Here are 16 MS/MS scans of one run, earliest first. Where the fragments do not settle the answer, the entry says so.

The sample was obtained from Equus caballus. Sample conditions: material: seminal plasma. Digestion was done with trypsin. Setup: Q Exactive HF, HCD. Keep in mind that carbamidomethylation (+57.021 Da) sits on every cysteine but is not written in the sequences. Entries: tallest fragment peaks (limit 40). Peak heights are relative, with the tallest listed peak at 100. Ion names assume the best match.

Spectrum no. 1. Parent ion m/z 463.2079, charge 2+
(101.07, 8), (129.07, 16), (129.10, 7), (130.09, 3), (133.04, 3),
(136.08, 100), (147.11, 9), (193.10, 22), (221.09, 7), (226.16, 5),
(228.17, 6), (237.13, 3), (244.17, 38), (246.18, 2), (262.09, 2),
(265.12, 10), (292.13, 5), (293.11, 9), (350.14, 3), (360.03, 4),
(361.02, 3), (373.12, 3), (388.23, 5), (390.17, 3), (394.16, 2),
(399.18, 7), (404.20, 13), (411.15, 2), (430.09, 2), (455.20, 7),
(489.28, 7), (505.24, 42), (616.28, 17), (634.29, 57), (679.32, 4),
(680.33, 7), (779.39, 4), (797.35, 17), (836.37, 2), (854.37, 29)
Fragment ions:
147.11 y1
244.17 y2
634.29 y5
797.35 y6
399.18 y6^2
292.13 b2
129.10 y1-H2O
130.09 y1-NH3
226.16 y2-H2O
616.28 y5-H2O
390.17 y6-H2O^2
101.07 a1
136.08 Y immonium
Top candidate: QYM[Oxidation]DQPK (very strong)
Modifications: oxidation on M3
Share of listed intensity explained: 56%
Cleavages seen: 4 of 6
Neutral mass: 924.401 Da
Order taken from the database: M3-Q5

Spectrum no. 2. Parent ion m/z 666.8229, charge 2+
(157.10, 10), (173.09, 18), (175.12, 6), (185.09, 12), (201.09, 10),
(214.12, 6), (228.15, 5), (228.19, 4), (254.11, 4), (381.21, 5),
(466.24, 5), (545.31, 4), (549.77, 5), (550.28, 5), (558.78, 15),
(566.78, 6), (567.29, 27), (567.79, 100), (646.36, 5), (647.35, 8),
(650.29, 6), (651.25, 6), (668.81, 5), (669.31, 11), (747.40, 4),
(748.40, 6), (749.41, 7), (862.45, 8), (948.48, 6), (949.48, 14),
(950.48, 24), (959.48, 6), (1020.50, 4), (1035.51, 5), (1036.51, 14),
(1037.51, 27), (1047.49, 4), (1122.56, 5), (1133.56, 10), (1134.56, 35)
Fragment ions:
175.12 y1
545.31 y4
646.36 y5
747.40 y6
948.48 y8
1035.51 y9
566.78 y10^2
201.09 b2
173.09 a2
Top candidate: AEPSSNTTEQIR (strong)
Modifications: none
Share of listed intensity explained: 14%
Cleavages seen: 7 of 11
Neutral mass: 1331.631 Da
Order taken from the database: A1-E2, S5-N6, E9-I11

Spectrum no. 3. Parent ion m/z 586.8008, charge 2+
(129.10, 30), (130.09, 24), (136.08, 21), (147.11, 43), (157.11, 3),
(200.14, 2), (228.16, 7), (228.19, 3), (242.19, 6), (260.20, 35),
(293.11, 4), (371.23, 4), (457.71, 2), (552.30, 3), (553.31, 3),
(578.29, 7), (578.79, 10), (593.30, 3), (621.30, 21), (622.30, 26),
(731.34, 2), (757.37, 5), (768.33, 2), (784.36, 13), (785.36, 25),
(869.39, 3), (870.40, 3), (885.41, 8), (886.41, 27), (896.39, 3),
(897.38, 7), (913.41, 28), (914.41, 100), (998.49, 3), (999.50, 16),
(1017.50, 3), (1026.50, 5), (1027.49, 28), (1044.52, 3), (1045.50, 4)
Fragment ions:
147.11 y1
260.20 y2
552.30 y4
621.30 b5
784.36 b6
913.41 b7
129.10 y1-H2O
130.09 y1-NH3
242.19 y2-H2O
371.23 y3-H2O
998.49 y8-H2O
593.30 a5
885.41 a7
136.08 Y immonium
Top candidate: RFSTEYELK (very strong)
Modifications: none
Share of listed intensity explained: 45%
Cleavages seen: 4 of 8
Neutral mass: 1171.587 Da
Order taken from the database: R1-E5

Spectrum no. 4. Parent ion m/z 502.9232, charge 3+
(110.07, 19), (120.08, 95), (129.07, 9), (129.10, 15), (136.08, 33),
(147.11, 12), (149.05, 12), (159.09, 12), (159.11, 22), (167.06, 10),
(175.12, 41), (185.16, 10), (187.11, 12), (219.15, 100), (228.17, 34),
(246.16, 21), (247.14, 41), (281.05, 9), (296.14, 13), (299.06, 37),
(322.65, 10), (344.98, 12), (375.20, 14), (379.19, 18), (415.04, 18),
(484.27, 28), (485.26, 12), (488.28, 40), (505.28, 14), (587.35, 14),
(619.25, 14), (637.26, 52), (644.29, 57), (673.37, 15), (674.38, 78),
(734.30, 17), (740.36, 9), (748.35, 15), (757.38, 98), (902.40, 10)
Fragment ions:
175.12 y1
246.16 y2
375.20 y3
488.28 y4
587.35 y5
674.38 y6
296.14 b3
637.26 b6
734.30 b7
484.27 y9-H2O^2
902.40 b9-H2O
110.07 H immonium
Top candidate: ASHPEDPVSVLEAR (very strong)
Modifications: none
Share of listed intensity explained: 31%
Cleavages seen: 9 of 13
Neutral mass: 1505.748 Da
Order taken from the database: A1-H3, P4-D6

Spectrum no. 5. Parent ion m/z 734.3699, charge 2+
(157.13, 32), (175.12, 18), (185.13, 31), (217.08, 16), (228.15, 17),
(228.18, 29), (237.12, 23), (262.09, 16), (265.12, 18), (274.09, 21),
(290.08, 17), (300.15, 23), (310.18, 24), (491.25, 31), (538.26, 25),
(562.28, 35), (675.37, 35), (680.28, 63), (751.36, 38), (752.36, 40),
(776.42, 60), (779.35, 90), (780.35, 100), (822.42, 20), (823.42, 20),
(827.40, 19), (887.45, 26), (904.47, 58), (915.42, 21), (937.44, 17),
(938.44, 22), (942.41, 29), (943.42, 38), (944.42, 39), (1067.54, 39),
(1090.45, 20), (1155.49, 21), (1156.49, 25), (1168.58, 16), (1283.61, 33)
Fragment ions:
491.25 y5
562.28 y6
675.37 y7
776.42 y8
904.47 y9
1067.54 y10
1168.58 y11
1283.61 y12
185.13 b2
300.15 b3
887.45 y9-NH3
157.13 a2
Top candidate: LADTYQTLASEGAK (very strong)
Modifications: none
Share of listed intensity explained: 33%
Cleavages seen: 8 of 13
Neutral mass: 1466.725 Da
Order taken from the database: L1-A2, S10-K14
Looks chimeric with: RCESFVYTGCDGNLNNYK, charge 3, m/z 732.99; its peaks: y2 310.18, y4 538.26, b5 680.28, b6 779.35, y8 937.44, b7 942.41

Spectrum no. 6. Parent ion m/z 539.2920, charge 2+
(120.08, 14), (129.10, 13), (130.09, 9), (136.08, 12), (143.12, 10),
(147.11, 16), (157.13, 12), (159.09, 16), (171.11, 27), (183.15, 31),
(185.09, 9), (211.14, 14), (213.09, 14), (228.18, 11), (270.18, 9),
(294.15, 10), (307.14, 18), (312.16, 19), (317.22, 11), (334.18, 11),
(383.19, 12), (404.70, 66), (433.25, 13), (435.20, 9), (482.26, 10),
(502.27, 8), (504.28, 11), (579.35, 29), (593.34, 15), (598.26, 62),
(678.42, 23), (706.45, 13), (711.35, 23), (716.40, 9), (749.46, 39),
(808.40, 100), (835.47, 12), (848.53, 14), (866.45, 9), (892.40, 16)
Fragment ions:
147.11 y1
307.14 y2
435.20 y3
598.26 y4
711.35 y5
808.40 y6
404.70 y6^2
171.11 b2
270.18 b3
129.10 y1-H2O
130.09 y1-NH3
143.12 a2
183.15 PI-CO internal
211.14 PI internal
502.27 PIYQ internal
136.08 Y immonium
Top candidate: LGVPIYQCK (very strong)
Modifications: only the fixed ones
Share of listed intensity explained: 55%
Cleavages seen: 7 of 8
Neutral mass: 1076.569 Da
Order taken from the database: L1-G2
Looks chimeric with: ETVAVYVAVK, charge 2, m/z 539.81; its peaks: y3 317.22, y5 579.35, y6 678.42, y7 749.46, y8 848.53

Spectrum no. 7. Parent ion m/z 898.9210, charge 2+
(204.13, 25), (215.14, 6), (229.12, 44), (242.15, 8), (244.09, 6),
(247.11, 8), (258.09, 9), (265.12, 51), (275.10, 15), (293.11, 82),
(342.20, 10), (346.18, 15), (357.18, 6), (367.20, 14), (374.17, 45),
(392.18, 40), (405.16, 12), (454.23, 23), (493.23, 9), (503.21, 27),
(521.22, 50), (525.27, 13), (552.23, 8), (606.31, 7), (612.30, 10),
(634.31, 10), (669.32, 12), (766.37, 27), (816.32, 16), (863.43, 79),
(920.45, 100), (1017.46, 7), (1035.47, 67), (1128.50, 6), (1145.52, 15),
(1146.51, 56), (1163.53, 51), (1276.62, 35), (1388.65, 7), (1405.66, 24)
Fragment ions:
204.13 y2
367.20 y3
454.23 y4
525.27 y5
612.30 y6
669.32 y7
766.37 y8
863.43 y9
920.45 y10
1035.47 y11
1163.53 y12
1276.62 y13
1405.66 y14
293.11 b2
392.18 b3
521.22 b4
634.31 b5
1017.46 y11-H2O
1145.52 y12-H2O
1146.51 y12-NH3
275.10 b2-H2O
374.17 b3-H2O
503.21 b4-H2O
265.12 a2
493.23 a4
606.31 a5
229.12 VE internal
242.15 IQ internal
244.09 QD internal
342.20 VEI internal
357.18 IQD internal
Top candidate: EYVEIQDGPPGSASYGK (very strong)
Modifications: none
Share of listed intensity explained: 92%
Cleavages seen: 14 of 16
Neutral mass: 1795.827 Da
Order taken from the database: E1-Y2, G16-K17

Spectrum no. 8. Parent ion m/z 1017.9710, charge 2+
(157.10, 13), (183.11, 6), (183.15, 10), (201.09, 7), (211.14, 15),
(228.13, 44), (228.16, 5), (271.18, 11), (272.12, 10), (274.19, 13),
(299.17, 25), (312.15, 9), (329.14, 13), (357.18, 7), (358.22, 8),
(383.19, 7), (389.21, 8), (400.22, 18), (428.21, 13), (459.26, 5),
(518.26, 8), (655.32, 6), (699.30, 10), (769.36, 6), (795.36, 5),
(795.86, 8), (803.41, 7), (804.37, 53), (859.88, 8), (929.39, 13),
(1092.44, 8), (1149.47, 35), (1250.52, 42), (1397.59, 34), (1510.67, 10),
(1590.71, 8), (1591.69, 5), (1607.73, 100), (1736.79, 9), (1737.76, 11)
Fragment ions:
274.19 y2
389.21 y3
518.26 y4
655.32 y5
769.36 y6
929.39 y7
1092.44 y8
1149.47 y9
1250.52 y10
1397.59 y11
699.30 y11^2
1510.67 y12
1607.73 y13
804.37 y13^2
157.10 b2
228.13 b3
299.17 b4
428.21 b5
1590.71 y13-NH3
795.36 y13-H2O^2
795.86 y13-NH3^2
859.88 y14-H2O^2
271.18 a4
400.22 a5
183.15 PL-CO internal
201.09 AE internal
211.14 PL internal
272.12 AAE internal
358.22 PLF internal
459.26 PLFT internal
Top candidate: GVAAEPLFTGYCNHEDRV (very strong)
Modifications: only the fixed ones
Share of listed intensity explained: 87%
Cleavages seen: 15 of 17
Neutral mass: 2033.927 Da
Order taken from the database: G1-V2, R17-V18

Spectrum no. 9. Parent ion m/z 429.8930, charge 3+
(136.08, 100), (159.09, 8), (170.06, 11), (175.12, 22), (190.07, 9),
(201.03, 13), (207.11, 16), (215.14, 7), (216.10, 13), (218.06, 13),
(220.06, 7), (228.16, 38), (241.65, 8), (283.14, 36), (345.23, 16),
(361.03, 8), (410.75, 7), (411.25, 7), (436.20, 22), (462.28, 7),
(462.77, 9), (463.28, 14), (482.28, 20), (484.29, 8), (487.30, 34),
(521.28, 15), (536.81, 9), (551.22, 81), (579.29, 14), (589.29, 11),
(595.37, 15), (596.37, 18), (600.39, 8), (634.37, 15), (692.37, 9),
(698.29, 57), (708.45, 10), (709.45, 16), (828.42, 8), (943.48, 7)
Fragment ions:
175.12 y1
345.23 y3
482.28 y4
241.65 y4^2
595.37 y5
708.45 y6
462.28 y8^2
218.06 b2
190.07 a2
Top candidate: GCFSQLLHGIR (very strong)
Modifications: only the fixed ones
Share of listed intensity explained: 16%
Cleavages seen: 7 of 10
Neutral mass: 1286.657 Da
Order taken from the database: G1-C2, S4-Q5, G9-I10

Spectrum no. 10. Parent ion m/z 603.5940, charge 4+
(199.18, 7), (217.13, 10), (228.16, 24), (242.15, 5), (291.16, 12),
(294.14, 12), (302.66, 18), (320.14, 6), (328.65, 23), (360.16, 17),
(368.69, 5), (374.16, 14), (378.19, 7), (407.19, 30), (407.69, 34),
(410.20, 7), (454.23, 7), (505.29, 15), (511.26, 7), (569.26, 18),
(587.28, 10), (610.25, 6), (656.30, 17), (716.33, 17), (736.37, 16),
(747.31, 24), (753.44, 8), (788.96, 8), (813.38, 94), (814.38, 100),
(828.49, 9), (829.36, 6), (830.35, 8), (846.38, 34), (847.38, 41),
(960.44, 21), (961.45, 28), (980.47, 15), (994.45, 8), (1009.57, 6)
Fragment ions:
828.49 y8
753.44 y15^2
788.96 y16^2
511.26 b4
736.37 b6
368.69 b6^2
Top candidate: QRPEPQVAGTVGLHLGVTPSVIR (weak)
Neutral mass: 2410.347 Da

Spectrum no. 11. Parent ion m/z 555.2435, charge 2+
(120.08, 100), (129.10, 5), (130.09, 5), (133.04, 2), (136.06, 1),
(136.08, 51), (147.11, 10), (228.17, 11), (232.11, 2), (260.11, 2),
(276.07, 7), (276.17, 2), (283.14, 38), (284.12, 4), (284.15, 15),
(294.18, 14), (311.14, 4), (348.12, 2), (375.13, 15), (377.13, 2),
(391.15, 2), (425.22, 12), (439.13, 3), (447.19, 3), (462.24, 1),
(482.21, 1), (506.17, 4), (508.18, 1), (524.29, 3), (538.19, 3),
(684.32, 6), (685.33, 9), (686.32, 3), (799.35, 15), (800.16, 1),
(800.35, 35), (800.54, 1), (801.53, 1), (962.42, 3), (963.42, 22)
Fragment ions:
147.11 y1
294.18 y2
425.22 y3
524.29 y4
684.32 y5
799.35 y6
962.42 y7
311.14 b2
129.10 y1-H2O
130.09 y1-NH3
276.17 y2-H2O
283.14 a2
232.11 CV-CO internal
260.11 CV internal
276.07 DC internal
375.13 DCV internal
391.15 CVM internal
439.13 YDC internal
506.17 DCVM internal
538.19 YDCV internal
120.08 F immonium
133.04 C(cam) immonium
136.08 Y immonium
Top candidate: FYDCVMFK (very strong)
Modifications: only the fixed ones
Share of listed intensity explained: 73%
Cleavages seen: 7 of 7
Neutral mass: 1108.472 Da
Order taken from the database: none

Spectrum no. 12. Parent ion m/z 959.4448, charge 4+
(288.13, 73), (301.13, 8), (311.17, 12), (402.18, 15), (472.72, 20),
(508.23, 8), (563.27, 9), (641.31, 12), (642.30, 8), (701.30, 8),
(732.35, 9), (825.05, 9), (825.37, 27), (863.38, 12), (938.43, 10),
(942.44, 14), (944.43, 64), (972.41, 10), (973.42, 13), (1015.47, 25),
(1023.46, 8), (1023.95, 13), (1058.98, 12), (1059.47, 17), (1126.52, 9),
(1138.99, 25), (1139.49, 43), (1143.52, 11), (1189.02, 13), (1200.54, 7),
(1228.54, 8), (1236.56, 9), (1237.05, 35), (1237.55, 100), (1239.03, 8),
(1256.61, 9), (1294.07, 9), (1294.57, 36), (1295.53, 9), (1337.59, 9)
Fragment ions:
732.35 y7
944.43 y9
472.72 y9^2
1015.47 y10
508.23 y10^2
1143.52 y11
1256.61 y12
641.31 b5
938.43 b8
1126.52 b10
563.27 y11-H2O^2
1236.56 b11-H2O
1237.55 b11-NH3
Top candidate: FHLNEPEASTQFMTQNYQDSPILQAPDQGSSEPK (weak)
Neutral mass: 3833.750 Da

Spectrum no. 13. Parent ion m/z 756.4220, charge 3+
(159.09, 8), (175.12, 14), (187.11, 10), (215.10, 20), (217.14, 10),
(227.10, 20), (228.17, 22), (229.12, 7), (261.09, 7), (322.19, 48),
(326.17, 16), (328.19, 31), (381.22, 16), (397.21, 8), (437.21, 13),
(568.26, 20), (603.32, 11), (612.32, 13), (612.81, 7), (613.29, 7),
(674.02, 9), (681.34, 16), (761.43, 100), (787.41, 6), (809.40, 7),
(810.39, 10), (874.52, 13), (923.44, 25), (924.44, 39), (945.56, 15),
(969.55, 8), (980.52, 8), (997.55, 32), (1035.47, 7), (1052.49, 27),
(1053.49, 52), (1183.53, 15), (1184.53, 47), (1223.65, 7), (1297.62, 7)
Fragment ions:
175.12 y1
761.43 y7
381.22 y7^2
874.52 y8
945.56 y9
787.41 b6
997.55 b8
1223.65 b10
612.32 b10^2
980.52 b8-NH3
603.32 b10-H2O^2
969.55 a8
326.17 PEV internal
397.21 PEVA internal
Top candidate: QLYRPEPLPEVALPGSFVVR (strong)
Modifications: none
Share of listed intensity explained: 35%
Cleavages seen: 7 of 19
Neutral mass: 2266.244 Da
Order taken from the database: Q1-E6, P7-L8, P9-E10, P14-V19
Looks chimeric with: VDIMENQIMDFR, charge 2, m/z 755.85; its peaks: b2 215.10, y2 322.19, b3 328.19, y3 437.21, y4 568.26, y5 681.34, y6 809.40, y7 923.44, y8 1052.49, y9 1183.53

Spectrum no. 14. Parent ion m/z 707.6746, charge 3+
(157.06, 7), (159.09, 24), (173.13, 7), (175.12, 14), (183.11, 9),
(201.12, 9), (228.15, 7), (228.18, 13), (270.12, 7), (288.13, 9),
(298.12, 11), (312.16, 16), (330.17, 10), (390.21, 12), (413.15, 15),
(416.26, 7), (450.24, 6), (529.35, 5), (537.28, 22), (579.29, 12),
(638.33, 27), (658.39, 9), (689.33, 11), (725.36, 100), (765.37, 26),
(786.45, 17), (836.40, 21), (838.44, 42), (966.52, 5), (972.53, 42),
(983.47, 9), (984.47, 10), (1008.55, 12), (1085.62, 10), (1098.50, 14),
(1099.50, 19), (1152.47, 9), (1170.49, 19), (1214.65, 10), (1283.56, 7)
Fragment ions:
175.12 y1
390.21 y3
537.28 y4
638.33 y5
725.36 y6
838.44 y7
1008.55 y9
1170.49 b11
1283.56 b12
1152.47 b11-H2O
159.09 W immonium
Top candidate: LGSTCYTSGWGLISTFTNR (strong)
Modifications: only the fixed ones
Share of listed intensity explained: 45%
Cleavages seen: 8 of 18
Neutral mass: 2120.002 Da
Order taken from the database: L1-W10, T17-N18
Looks chimeric with: VTEIWQELLQR, charge 2, m/z 707.89; its peaks: b2 201.12, b3 330.17, y3 416.26, y4 529.35, y5 658.39, y6 786.45, y7 972.53, y9 1214.65

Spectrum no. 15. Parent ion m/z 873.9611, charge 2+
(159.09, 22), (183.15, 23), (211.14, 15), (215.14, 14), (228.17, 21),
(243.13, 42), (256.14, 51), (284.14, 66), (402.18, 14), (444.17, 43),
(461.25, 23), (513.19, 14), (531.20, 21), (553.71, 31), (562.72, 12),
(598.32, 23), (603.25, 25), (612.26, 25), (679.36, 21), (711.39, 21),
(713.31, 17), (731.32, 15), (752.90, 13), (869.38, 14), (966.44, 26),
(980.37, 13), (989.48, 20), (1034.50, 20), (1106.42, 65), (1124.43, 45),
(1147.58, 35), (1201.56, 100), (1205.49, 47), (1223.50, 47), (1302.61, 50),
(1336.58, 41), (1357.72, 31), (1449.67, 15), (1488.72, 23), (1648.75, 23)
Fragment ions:
1034.50 y9
1147.58 y10
1357.72 y12
679.36 y12^2
752.90 y13^2
243.13 b2
215.14 a2
Top candidate: IEFPILDDSSELQLK (strong)
Modifications: none
Share of listed intensity explained: 15%
Cleavages seen: 4 of 14
Neutral mass: 1745.908 Da
Order taken from the database: I1-E2, P4-I5, D7-K15
Looks chimeric with: TYHTCTTDGSVLLIPWCSVTPDYDLHGAWK, charge 4, m/z 874.16; its peaks: b3 402.18, y4 461.25, y6 711.39, b8 980.37, y8 989.48, b10 1124.43, y10 1201.56, b11 1223.50, y11 1302.61, b12 1336.58, b13 1449.67, y13 1488.72, y14 1648.75

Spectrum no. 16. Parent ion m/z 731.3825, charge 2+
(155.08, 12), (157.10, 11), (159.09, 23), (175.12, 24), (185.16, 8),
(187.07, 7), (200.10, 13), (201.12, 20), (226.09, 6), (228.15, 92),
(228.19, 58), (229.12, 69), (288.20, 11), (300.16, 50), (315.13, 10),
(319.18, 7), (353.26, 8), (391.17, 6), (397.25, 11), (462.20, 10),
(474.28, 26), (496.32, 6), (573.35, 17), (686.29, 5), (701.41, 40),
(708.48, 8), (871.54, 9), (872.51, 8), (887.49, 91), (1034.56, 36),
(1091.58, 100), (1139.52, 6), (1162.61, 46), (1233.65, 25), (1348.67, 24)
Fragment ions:
175.12 y1
288.20 y2
474.28 y3
573.35 y4
701.41 y5
887.49 y6
1034.56 y7
1091.58 y8
1162.61 y9
1233.65 y10
1348.67 y11
229.12 b2
300.16 b3
201.12 a2
187.07 DA internal
200.10 AAG internal
315.13 DAAG internal
391.17 GFW internal
159.09 W immonium
Top candidate: LDAAGFWQVWLR (very strong)
Modifications: none
Share of listed intensity explained: 71%
Cleavages seen: 11 of 11
Neutral mass: 1460.750 Da
Order taken from the database: none